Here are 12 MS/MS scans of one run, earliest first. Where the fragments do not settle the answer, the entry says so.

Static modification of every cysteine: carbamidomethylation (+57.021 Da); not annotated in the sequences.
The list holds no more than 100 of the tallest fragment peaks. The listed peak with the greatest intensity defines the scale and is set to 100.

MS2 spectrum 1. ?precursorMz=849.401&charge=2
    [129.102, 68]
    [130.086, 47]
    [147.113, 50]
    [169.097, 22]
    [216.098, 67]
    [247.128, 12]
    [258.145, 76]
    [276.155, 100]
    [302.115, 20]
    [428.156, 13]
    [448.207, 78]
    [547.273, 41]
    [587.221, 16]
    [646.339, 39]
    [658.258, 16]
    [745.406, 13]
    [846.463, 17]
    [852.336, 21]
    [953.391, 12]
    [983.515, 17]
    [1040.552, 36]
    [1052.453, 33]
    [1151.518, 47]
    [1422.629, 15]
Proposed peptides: {"FN(-17.03)GGNNAGHTVVVGDEK": "50%", "FNGGN(-17.03)NAGHTVVVGDEK": "10%", "FNGGNN(-17.03)AGHTVVVGDEK": "10%"}
The doubt is over which residue is modified.
Identified fragments (first sequence): 129.102 -> y1-H2O; 130.086 -> y1-NH3; 147.113 -> y1; 258.145 -> y2-H2O; 276.155 -> y2; 302.115 -> b3; 448.207 -> y4; 547.273 -> y5; 587.221 -> b6; 646.339 -> y6; 658.258 -> b7; 745.406 -> y7; 846.463 -> y8; 852.336 -> b9; 953.391 -> b10; 983.515 -> y9; 1052.453 -> b11; 1151.518 -> b12; 1422.629 -> b15

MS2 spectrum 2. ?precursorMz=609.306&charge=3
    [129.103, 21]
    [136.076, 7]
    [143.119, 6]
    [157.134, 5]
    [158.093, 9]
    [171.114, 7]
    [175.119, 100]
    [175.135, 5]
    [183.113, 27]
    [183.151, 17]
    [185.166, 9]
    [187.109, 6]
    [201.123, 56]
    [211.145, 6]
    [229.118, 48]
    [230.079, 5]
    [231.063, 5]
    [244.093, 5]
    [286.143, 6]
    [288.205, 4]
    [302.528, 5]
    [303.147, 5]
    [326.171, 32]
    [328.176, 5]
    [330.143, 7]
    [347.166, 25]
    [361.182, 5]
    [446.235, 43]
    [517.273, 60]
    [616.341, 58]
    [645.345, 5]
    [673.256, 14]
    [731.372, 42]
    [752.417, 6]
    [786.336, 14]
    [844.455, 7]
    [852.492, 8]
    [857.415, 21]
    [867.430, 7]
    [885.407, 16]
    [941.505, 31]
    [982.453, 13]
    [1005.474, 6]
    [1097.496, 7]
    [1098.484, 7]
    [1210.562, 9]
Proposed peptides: {"IDDN(+0.98)GNRVPLDVAVGDR": "50%", "IDDN(+0.98)GNRVPIDVAVGDR": "25%", "IDDNGN(+0.98)RVPLDVAVGDR": "15%"}
Identified fragments (first sequence): 143.119 -> internal VA-CO; 158.093 -> y1-NH3; 171.114 -> internal VA; 175.119 -> y1; 183.151 -> internal PL-CO; 201.123 -> a2; 211.145 -> internal PL; 229.118 -> b2; 231.063 -> internal DD; 326.171 -> internal PLD; 330.143 -> y3-NH3; 347.166 -> y3; 446.235 -> y4; 517.273 -> y5; 616.341 -> y6; 731.372 -> y7; 786.336 -> b7; 844.455 -> y8; 857.415 -> a8; 885.407 -> b8; 941.505 -> y9; 982.453 -> b9; 1210.562 -> b11

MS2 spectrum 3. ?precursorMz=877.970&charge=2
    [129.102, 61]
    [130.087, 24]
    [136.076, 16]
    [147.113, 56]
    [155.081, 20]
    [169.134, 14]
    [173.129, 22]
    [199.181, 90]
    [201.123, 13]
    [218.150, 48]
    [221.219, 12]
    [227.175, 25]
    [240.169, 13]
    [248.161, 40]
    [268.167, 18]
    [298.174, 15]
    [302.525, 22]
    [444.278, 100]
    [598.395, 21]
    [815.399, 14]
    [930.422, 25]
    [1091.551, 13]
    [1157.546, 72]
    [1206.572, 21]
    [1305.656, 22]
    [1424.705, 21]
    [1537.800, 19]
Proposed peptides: {"TVDLDRDN(+0.98)GVAPGIIAK": "85%"}
Formula: C75H127N21O27; Calculated mass: 1753.9210 Da; From protein: Ribose-phosphate diphosphokinase (NMQ05_06000, A0ACD4B9B2); Order taken from the database: T1-V2, D3-D7, G9-A11, P12-I14
Identified fragments: 129.102 -> y1-H2O; 130.087 -> y1-NH3; 147.113 -> y1; 173.129 -> a2; 201.123 -> b2; 218.150 -> y2; 268.167 -> internal VAP; 598.395 -> y6; 815.399 -> b7; 930.422 -> b8; 1157.546 -> b11; 1424.705 -> b14; 1537.800 -> b15

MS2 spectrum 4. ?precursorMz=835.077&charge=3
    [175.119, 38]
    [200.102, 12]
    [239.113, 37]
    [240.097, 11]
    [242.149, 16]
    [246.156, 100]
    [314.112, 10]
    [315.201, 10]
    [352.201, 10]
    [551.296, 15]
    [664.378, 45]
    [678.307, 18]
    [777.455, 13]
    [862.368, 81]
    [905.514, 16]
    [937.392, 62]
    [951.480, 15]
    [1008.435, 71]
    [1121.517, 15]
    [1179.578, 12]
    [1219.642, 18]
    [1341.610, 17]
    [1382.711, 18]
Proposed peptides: {"THIAQILQQEGYIAGW(+15.99)ETSDAR": "75%"}
Identified fragments: 175.119 -> y1; 200.102 -> internal AQ; 239.113 -> b2; 242.149 -> internal QI; 246.156 -> y2; 352.201 -> b3; 551.296 -> b5; 664.378 -> b6; 678.307 -> y6; 777.455 -> b7; 862.368 -> y7-H2O; 905.514 -> b8; 937.392 -> y8; 1008.435 -> y9; 1121.517 -> y10; 1219.642 -> b11; 1341.610 -> y12; 1382.711 -> b12

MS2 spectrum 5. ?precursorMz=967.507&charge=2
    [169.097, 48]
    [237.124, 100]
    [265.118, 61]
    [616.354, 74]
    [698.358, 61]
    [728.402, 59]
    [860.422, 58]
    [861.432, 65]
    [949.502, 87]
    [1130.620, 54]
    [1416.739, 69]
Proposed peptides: {"TYGTPLLVLDEDEVRGR isolated at M+1": "60%"}
Identified fragments: 237.124 -> a2; 265.118 -> b2; 616.354 -> y5; 728.402 -> b7-H2O; 860.422 -> y7; 861.432 -> y7 iso1

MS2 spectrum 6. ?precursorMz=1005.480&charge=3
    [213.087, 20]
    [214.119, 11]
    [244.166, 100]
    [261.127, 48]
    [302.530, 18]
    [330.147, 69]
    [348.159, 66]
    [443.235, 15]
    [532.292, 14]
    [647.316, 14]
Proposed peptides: {"IM(+15.99)SLPDPDPGEEYPHVN(+0.98)TQIFGTVDPK isolated at M+1": "30%", "IM(+15.99)SLPDPDPGEEYPHVNTQIFGTVDPK isolated at M+2": "20%", "IM(+15.99)SLPDPDPGEEYPHVNTQ(+0.98)IFGTVDPK isolated at M+1": "10%"}
Deamidation and a 13C precursor both add about 1 Da.
Identified fragments (first sequence): 213.087 -> internal PD; 244.166 -> y2; 261.127 -> b2; 330.147 -> b3-H2O; 348.159 -> b3; 443.235 -> b4-H2O

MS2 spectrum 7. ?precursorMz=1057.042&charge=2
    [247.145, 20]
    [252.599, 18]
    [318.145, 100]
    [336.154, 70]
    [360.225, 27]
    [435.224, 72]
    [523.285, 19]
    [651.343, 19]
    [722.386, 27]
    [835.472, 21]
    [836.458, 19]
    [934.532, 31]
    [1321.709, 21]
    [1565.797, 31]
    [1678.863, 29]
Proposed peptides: unassigned

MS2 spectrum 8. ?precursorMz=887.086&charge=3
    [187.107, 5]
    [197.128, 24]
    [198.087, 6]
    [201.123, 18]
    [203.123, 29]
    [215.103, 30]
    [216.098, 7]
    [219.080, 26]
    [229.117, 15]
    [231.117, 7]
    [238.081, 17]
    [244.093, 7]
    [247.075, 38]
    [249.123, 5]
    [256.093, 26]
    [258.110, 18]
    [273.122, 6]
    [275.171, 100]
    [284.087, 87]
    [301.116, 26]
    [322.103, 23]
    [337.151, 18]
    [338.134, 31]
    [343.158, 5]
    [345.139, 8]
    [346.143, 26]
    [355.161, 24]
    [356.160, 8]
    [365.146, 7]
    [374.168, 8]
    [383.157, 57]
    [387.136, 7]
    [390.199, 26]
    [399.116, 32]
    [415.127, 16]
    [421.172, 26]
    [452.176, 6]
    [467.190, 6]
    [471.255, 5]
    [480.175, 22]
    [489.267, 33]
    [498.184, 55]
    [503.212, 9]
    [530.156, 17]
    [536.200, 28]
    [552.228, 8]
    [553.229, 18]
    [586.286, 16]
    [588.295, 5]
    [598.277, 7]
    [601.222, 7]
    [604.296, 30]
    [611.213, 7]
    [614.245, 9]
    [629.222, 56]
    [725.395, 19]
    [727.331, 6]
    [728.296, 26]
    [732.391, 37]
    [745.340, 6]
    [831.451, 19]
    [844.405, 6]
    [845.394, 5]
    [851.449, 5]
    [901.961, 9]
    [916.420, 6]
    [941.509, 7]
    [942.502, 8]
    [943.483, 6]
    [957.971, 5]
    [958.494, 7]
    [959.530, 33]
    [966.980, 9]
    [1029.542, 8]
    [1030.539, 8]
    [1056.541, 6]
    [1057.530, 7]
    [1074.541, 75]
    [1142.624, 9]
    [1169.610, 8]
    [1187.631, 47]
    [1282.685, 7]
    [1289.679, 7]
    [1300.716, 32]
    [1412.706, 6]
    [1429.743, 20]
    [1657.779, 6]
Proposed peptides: {"N(-17.03)GEVDMVETGSQELIDQVKDVDGAK": "70%"}
Identified fragments: 187.107 -> internal VD-CO; 198.087 -> internal SQ-H2O; 201.123 -> y2-NH3; 203.123 -> internal MV-CO; 215.103 -> internal VD; 216.098 -> internal SQ; 219.080 -> internal DM-CO; 229.117 -> internal EV; 231.117 -> internal MV; 244.093 -> internal DQ; 247.075 -> internal DM; 256.093 -> a3; 258.110 -> internal QE; 273.122 -> internal GSQ; 275.171 -> y3; 284.087 -> b3; 345.139 -> internal SQE; 346.143 -> internal VDM; 355.161 -> a4; 365.146 -> b4-H2O; 374.168 -> internal TGSQ; 383.157 -> b4; 390.199 -> y4; 471.255 -> y5-H2O; 480.175 -> b5-H2O; 489.267 -> y5; 498.184 -> b5; 586.286 -> y6-H2O; 604.296 -> y6; 611.213 -> b6-H2O; 629.222 -> b6; 728.296 -> b7; 732.391 -> y7; 831.451 -> y8; 851.449 -> y16 2+; 901.961 -> y17 2+; 941.509 -> y9-H2O; 942.502 -> y9-NH3; 957.971 -> y18-NH3 2+; 959.530 -> y9; 1056.541 -> y10-H2O; 1057.530 -> y10-NH3; 1074.541 -> y10; 1169.610 -> y11-H2O; 1187.631 -> y11; 1282.685 -> y12-H2O; 1300.716 -> y12; 1429.743 -> y13

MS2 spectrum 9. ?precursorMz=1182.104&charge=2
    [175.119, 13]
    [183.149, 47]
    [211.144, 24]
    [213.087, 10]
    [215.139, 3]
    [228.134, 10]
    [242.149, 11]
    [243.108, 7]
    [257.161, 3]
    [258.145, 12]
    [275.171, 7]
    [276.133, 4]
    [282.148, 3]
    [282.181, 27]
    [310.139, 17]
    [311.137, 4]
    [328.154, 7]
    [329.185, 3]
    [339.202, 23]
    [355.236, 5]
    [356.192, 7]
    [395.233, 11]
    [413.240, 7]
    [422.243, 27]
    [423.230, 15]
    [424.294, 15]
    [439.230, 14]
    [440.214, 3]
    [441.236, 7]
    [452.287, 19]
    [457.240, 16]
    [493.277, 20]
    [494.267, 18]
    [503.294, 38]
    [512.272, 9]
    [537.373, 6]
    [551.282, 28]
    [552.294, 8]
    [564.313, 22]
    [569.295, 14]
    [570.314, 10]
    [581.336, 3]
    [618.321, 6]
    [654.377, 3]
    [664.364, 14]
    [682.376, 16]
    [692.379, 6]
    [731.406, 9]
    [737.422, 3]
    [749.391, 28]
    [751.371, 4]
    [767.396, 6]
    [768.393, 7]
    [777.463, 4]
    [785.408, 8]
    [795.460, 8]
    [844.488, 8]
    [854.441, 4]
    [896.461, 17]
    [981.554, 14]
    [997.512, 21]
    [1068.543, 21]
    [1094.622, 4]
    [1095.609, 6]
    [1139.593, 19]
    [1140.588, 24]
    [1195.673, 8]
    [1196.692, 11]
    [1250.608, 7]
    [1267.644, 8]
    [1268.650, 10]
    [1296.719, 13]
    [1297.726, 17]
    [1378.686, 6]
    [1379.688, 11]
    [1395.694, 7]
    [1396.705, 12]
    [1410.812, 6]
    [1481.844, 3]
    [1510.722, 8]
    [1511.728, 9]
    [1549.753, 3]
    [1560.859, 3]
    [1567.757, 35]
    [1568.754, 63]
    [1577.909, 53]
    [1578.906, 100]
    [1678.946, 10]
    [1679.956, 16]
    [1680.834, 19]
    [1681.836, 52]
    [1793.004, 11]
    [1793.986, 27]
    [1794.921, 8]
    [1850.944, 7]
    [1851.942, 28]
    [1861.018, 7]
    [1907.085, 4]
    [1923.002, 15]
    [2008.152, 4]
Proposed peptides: {"ETPIAGILGDQQAATFGQAAFQK isolated at M+1": "85%"}
Formula: C105H164N28O34; Calculated mass: 2361.1965 Da; From protein: Glycerol kinase GlpK (glpK, A0ACD4B1M4); Order taken from the database: E1-P3, Q22-K23
Identified fragments: 213.087 -> b2-H2O; 242.149 -> internal IAG; 257.161 -> y2-H2O; 258.145 -> y2-NH3; 275.171 -> y2; 282.181 -> internal PIA; 310.139 -> b3-H2O; 328.154 -> b3; 339.202 -> internal PIAG; 355.236 -> internal IAGI; 413.240 -> a4; 422.243 -> y3; 423.230 -> b4-H2O; 441.236 -> b4; 452.287 -> internal PIAGI; 493.277 -> y4; 494.267 -> b5-H2O; 512.272 -> b5; 551.282 -> b6-H2O; 564.313 -> y5; 569.295 -> b6; 664.364 -> b7-H2O; 682.376 -> b7; 692.379 -> y6; 749.391 -> y7; 777.463 -> b8-H2O; 795.460 -> b8; 896.461 -> y8; 997.512 -> y9; 1068.543 -> y10; 1139.593 -> y11; 1140.588 -> y11 iso1; 1250.608 -> y12-NH3; 1267.644 -> y12; 1268.650 -> y12 iso1; 1378.686 -> y13-NH3; 1379.688 -> y13-NH3 iso1; 1395.694 -> y13; 1396.705 -> y13 iso1; 1510.722 -> y14; 1511.728 -> y14 iso1; 1549.753 -> y15-H2O; 1567.757 -> y15; 1568.754 -> y15 iso1; 1680.834 -> y16; 1681.836 -> y16 iso1; 1850.944 -> y18; 1851.942 -> b19-H2O

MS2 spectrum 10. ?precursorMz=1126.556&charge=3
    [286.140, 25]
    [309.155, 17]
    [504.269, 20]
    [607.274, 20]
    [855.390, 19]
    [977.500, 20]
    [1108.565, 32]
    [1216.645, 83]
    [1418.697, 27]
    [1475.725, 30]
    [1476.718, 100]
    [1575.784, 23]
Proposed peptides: {"AVDFSSPYYTTTQAVVAVGDSPAASATTIDELK isolated at M+2": "55%"}
Identified fragments: 286.140 -> b3; 504.269 -> y4; 607.274 -> b6; 1216.645 -> y12; 1418.697 -> y14; 1475.725 -> y15; 1476.718 -> y15 iso1

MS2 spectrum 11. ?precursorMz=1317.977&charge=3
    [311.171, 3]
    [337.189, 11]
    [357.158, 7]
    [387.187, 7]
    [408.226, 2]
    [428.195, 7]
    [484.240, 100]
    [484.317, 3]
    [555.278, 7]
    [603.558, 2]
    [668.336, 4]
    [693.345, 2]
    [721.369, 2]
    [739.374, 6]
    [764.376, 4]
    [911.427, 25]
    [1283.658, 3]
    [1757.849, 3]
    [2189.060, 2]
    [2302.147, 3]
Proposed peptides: {"APAAAGQTAPEFGLPFTAEQYHQAITDAAIPCVAPPAAE isolated at M+2": "55%"}
Identified fragments: 311.171 -> b4; 337.189 -> internal APPA; 357.158 -> internal PCV; 387.187 -> y4; 428.195 -> internal PCVA; 484.240 -> y5; 555.278 -> y6; 668.336 -> b8; 721.369 -> b9-H2O; 739.374 -> b9; 911.427 -> y9

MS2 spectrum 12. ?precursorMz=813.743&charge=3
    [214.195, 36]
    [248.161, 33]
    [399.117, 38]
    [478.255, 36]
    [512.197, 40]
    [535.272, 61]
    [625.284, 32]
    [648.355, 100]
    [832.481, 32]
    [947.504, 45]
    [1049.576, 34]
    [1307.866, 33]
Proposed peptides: {"EGDDLLATLEVSM(+15.99)TDAILGTETK isolated at M+1": "90%"}
Formula: C102H172N24O42S; Calculated mass: 2437.1782 Da; Order taken from the database: E1-T14, A16-I17, T20-E21, T22-K23
Identified fragments: 248.161 -> y2; 399.117 -> b4-H2O; 478.255 -> y4; 512.197 -> b5-H2O; 535.272 -> y5; 625.284 -> b6-H2O; 648.355 -> y6; 832.481 -> y8; 947.504 -> y9

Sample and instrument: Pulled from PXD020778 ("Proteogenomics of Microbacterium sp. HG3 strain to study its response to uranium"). The analysed material came from Microbacterium sp. The study examines the proteome of Microbacterium sp. HG3 exposed to 10 µM uranyl nitrate compared with unexposed control cultures. Samples were taken 30 min, 4 h and 24 h after exposure, and spectra were searched against a protein database derived from the strain's complete genome. Sample details: strain: HG3. The sample was digested using trypsin. Spectra from Q Exactive HF.